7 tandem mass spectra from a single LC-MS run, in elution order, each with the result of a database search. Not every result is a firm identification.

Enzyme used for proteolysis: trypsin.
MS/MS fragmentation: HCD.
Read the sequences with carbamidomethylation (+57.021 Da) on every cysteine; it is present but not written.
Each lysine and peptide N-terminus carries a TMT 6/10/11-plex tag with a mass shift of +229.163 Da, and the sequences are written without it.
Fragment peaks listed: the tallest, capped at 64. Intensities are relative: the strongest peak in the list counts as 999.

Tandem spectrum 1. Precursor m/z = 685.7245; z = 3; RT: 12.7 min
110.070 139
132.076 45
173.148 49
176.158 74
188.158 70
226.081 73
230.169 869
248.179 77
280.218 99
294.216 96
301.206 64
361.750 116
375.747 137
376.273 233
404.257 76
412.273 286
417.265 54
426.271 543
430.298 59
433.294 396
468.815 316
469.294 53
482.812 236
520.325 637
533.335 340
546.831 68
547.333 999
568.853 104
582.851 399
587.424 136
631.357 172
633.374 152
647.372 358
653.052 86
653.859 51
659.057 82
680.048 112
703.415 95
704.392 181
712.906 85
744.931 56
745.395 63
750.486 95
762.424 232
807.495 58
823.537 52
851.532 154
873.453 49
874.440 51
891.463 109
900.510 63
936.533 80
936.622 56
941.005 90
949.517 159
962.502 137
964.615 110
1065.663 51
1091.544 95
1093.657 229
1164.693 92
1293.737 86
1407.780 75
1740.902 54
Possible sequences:
1. KYTIEAENQSGK [99%]
Elemental formula: C82[13C]12H154N19[15N]3O28 | Calculated mass: 2054.1617 Da | Matched intensity: 69% | Precursor neutral mass: 2054.152 Da
Fragment ions: 376.273 -> y1, 433.294 -> y2, 520.325 -> y3, 762.424 -> y5, 891.463 -> y6, 962.502 -> y7, 1091.544 -> y8, 587.424 -> b1, 294.216 -> b1(2+), 750.486 -> b2, 375.747 -> b2(2+), 851.532 -> b3, 426.271 -> b3(2+), 964.615 -> b4, 482.812 -> b4(2+), 1093.657 -> b5, 547.333 -> b5(2+), 1164.693 -> b6, 582.851 -> b6(2+), 1293.737 -> b7, 647.372 -> b7(2+), 1407.780 -> b8, 704.392 -> b8(2+), 631.357 -> y4-17, 745.395 -> y5-17, 873.453 -> y6-18, 874.440 -> y6-17, 417.265 -> b3-18(2+), 823.537 -> a3, 936.622 -> a4, 1065.663 -> a5, 680.048 -> parent-17(3+), 230.169 -> cleaved tag

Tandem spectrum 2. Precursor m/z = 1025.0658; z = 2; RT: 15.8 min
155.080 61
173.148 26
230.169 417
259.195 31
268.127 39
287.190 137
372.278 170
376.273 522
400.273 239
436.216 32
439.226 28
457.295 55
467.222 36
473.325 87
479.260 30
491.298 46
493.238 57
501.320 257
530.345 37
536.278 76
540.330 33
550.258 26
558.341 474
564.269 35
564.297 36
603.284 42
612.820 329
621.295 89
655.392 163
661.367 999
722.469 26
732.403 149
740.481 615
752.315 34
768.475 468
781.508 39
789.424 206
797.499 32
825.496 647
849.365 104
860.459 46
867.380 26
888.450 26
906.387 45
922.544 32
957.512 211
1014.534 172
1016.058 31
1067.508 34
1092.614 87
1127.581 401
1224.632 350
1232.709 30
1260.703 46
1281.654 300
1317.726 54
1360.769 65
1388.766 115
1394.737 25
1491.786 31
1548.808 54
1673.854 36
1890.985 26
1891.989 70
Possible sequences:
1. GLTGPIGPP(+15.99)GPAGAP(+15.99)GDK [75%]
2. something unlisted [25%]
Precursor neutral mass: 2048.117 Da
Fragment ions: 376.273 -> y1, 491.298 -> y2, 661.367 -> y4, 732.403 -> y5, 789.424 -> y6, 860.459 -> y7, 957.512 -> y8, 1014.534 -> y9, 1127.581 -> y10, 564.297 -> y10(2+), 1224.632 -> y11, 612.820 -> y11(2+), 1281.654 -> y12, 1394.737 -> y13, 1491.786 -> y14, 1548.808 -> y15, 287.190 -> b1, 400.273 -> b2, 501.320 -> b3, 558.341 -> b4, 655.392 -> b5, 768.475 -> b6, 825.496 -> b7, 922.544 -> b8, 1092.614 -> b10, 1260.703 -> b12, 1317.726 -> b13, 1388.766 -> b14, 1673.854 -> b17, 540.330 -> b4-18, 259.195 -> a1, 372.278 -> a2, 473.325 -> a3, 530.345 -> a4, 740.481 -> a6, 797.499 -> a7, 1232.709 -> a12, 1360.769 -> a14, 1016.058 -> parent-18(2+), 155.080 -> internal GP, 268.127 -> internal GPP(+15.99), 436.216 -> internal PP(+15.99)GPA, 467.222 -> internal P(+15.99)GPAGA, 493.238 -> internal PP(+15.99)GPAG, 230.169 -> cleaved tag

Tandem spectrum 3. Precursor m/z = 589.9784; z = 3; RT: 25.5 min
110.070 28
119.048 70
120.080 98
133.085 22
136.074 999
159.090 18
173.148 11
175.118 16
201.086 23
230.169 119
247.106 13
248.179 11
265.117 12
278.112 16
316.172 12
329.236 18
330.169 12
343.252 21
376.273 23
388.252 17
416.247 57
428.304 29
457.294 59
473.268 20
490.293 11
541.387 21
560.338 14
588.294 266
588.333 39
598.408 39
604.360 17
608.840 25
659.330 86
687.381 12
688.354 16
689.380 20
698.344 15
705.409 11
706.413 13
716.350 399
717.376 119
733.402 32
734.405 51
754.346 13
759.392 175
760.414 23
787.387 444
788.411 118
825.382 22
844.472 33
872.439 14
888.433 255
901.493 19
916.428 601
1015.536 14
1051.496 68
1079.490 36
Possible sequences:
1. VVIGMDVAAS(-18.01)EFYR [40%]
2. VVIGMDVAASE(-18.01)FYR [25%]
3. something unlisted [35%]
The fragments leave the site open.
Precursor neutral mass: 1766.913 Da
Fragment ions for the leading candidate: 175.118 -> y1, 754.346 -> y6, 825.382 -> y7, 329.236 -> b1, 428.304 -> b2, 541.387 -> b3, 598.408 -> b4, 844.472 -> b6, 120.080 -> imm. F, 136.074 -> imm. Y, 230.169 -> cleaved tag

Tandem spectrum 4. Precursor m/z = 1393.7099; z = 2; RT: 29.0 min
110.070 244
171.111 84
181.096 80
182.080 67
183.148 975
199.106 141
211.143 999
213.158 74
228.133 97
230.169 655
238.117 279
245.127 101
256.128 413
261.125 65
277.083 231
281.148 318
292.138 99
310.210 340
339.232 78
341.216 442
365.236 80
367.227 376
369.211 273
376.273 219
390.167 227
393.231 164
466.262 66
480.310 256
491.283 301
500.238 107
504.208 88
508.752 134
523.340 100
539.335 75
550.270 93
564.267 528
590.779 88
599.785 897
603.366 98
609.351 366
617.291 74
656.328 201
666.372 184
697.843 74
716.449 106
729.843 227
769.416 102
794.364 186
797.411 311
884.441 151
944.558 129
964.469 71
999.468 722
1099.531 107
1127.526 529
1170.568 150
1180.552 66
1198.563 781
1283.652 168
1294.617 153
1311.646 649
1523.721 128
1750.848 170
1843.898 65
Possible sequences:
1. HLEGMSDQAIM(+15.99)ELNLPTGIPIVY [99%]
Elemental formula: C121[13C]4H201N28[15N]O38S2 | Calculated mass: 2785.4233 Da | Matched intensity: 61% | Precursor neutral mass: 2785.405 Da
Fragment ions: 182.080 -> y1, 281.148 -> y2, 491.283 -> y4, 367.227 -> b1, 480.310 -> b2, 609.351 -> b3, 666.372 -> b4, 797.411 -> b5, 884.441 -> b6, 999.468 -> b7, 1127.526 -> b8, 1198.563 -> b9, 1311.646 -> b10, 729.843 -> b11(2+), 794.364 -> b12(2+), 964.469 -> b15(2+), 1180.552 -> b9-18, 1294.617 -> b10-17, 1523.721 -> b12-64, 1750.848 -> b14-64, 339.232 -> a1, 769.416 -> a5, 1099.531 -> a8, 1170.568 -> a9, 1283.652 -> a10, 238.117 -> internal PTG-18, 256.128 -> internal PTG, 310.210 -> internal PIV, 341.216 -> internal LNL, 369.211 -> internal LPTG, 390.167 -> internal IM(+15.99)E, 466.262 -> internal PTGIP, 504.208 -> internal M(+15.99)ELN, 110.070 -> imm. H, 230.169 -> cleaved tag

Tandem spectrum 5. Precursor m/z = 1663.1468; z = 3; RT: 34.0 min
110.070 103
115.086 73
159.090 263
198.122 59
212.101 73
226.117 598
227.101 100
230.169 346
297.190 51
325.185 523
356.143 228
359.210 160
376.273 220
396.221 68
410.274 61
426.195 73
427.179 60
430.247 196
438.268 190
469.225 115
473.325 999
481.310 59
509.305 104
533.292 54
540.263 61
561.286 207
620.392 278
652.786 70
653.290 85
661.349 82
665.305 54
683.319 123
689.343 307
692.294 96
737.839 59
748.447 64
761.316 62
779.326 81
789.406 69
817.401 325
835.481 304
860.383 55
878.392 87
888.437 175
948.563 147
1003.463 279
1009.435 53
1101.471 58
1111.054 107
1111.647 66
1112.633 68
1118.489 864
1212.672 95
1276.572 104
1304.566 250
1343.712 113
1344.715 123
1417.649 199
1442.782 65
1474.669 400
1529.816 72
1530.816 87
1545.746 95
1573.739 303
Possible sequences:
1. EAMQQADDWLGVPQ(+0.98)VIAPEEIVDPNVDEHSVMTYLSQFPK picked at isotope +2 [50%]
2. EAMQQADDWLGVPQVIAPEEIVDPNVDEHSVMTYLSQFPK picked at isotope +3 [25%]
3. EAMQQADDWLGVPQVIAPEEIVDPN(+0.98)VDEHSVMTYLSQFPK picked at isotope +2 [10%]
The 1 Da shift has two readings: isotope or deamidation.
Precursor neutral mass: 4986.419 Da (M+2 peak)
Fragment ions for the leading candidate: 376.273 -> y1, 473.325 -> y2, 620.392 -> y3, 748.447 -> y4, 835.481 -> y5, 948.563 -> y6, 1212.672 -> y8, 1343.712 -> y9, 1442.782 -> y10, 1529.816 -> y11, 1111.054 -> y17(2+), 359.210 -> b1, 430.247 -> b2, 561.286 -> b3, 689.343 -> b4, 817.401 -> b5, 888.437 -> b6, 1003.463 -> b7, 1118.489 -> b8, 1304.566 -> b9, 1417.649 -> b10, 1474.669 -> b11, 1573.739 -> b12, 1101.471 -> b8-17, 533.292 -> a3, 661.349 -> a4, 789.406 -> a5, 1276.572 -> a9, 1545.746 -> a12, 212.101 -> internal PN, 227.101 -> internal PQ(+0.98), 356.143 -> internal PEE, 426.195 -> internal VDPN, 427.179 -> internal APEE, 469.225 -> internal PEEI, 683.319 -> internal PEEIVD, 692.294 -> internal PNVDEH, 110.070 -> imm. H, 159.090 -> imm. W, 230.169 -> cleaved tag, 1344.715 -> y9 13C, 1530.816 -> y11 13C

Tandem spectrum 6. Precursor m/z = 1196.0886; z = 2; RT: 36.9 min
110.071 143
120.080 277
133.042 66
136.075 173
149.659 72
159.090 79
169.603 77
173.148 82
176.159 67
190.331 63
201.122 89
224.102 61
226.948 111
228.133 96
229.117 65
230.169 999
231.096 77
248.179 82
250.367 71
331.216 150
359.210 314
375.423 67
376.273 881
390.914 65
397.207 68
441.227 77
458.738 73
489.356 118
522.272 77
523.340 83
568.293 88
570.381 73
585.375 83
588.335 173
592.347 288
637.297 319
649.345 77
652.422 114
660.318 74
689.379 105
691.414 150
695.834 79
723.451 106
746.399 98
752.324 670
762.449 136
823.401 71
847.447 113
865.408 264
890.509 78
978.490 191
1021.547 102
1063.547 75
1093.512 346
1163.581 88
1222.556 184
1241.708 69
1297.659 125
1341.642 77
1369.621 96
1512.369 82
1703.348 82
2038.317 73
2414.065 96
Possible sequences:
1. EYDDLLDEFMQAVTDK picked at isotope +1 [99%]
Elemental formula: C100[13C]8H166N20[15N]2O36S | Calculated mass: 2389.1765 Da | Matched intensity: 62% | Precursor neutral mass: 2390.163 Da (M+1 peak)
Fragment ions: 376.273 -> y1, 592.347 -> y3, 691.414 -> y4, 762.449 -> y5, 890.509 -> y6, 1021.547 -> y7, 1297.659 -> y9, 359.210 -> b1, 522.272 -> b2, 637.297 -> b3, 752.324 -> b4, 865.408 -> b5, 978.490 -> b6, 1093.512 -> b7, 1222.556 -> b8, 1369.621 -> b9, 331.216 -> a1, 201.122 -> internal VT, 229.117 -> internal DL, 120.080 -> imm. F, 136.075 -> imm. Y, 230.169 -> cleaved tag

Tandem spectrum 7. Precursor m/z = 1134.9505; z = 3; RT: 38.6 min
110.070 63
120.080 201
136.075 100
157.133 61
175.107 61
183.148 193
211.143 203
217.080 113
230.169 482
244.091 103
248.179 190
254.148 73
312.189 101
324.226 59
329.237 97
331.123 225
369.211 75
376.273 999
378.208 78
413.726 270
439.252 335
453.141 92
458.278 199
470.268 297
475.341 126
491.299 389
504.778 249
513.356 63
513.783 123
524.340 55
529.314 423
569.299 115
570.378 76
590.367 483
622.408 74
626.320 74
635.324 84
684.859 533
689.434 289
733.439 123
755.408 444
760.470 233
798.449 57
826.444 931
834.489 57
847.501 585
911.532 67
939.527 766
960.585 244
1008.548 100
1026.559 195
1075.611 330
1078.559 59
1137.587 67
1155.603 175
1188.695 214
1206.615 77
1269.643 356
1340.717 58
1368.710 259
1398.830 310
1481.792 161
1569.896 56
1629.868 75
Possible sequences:
1. VEAPEALSENVLFGM(+15.99)GNPLLDISAVVDK picked at isotope +1 [90%]
Elemental formula: C146[13C]8H251N33[15N]2O48S | Calculated mass: 3400.8206 Da | Matched intensity: 75% | Precursor neutral mass: 3401.830 Da (M+1 peak)
Fragment ions: 376.273 -> y1, 491.299 -> y2, 590.367 -> y3, 689.434 -> y4, 760.470 -> y5, 847.501 -> y6, 960.585 -> y7, 1075.611 -> y8, 1188.695 -> y9, 1398.830 -> y11, 1569.896 -> y13, 329.237 -> b1, 458.278 -> b2, 529.314 -> b3, 755.408 -> b5, 826.444 -> b6, 939.527 -> b7, 1026.559 -> b8, 1155.603 -> b9, 1269.643 -> b10, 1368.710 -> b11, 1481.792 -> b12, 1008.548 -> b8-18, 1137.587 -> b9-18, 798.449 -> a6, 911.532 -> a7, 1340.717 -> a11, 183.148 -> internal PL-28, 211.143 -> internal PL, 217.080 -> internal SE, 244.091 -> internal EN, 324.226 -> internal PLL, 331.123 -> internal SEN, 439.252 -> internal PLLD, 120.080 -> imm. F, 230.169 -> cleaved tag